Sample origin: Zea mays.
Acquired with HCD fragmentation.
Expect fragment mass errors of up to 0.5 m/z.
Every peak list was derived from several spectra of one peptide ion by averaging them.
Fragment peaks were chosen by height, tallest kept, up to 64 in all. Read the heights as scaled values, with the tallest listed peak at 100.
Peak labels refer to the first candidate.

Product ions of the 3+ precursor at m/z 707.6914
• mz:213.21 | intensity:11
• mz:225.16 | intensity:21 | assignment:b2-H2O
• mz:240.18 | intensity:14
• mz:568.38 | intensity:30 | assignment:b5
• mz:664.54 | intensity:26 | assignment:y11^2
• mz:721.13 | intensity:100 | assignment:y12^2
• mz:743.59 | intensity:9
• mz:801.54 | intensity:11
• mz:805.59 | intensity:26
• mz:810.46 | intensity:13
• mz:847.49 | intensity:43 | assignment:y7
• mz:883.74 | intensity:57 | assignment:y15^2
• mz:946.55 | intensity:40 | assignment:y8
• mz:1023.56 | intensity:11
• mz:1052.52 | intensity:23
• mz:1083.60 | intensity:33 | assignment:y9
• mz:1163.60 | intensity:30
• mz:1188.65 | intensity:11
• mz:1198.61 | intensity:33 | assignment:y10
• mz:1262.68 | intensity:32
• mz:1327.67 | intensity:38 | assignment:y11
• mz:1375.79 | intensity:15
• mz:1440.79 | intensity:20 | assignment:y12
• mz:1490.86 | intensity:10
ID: EILDPLLEDHVDDEVLEK
Chance of being right: 0.90
Formula: C93H149N21O35 | Explained intensity: 67% | Bonds covered: 8 of 17 | Residues the ladder does not order: E1-L3, D4-P5, D12-K18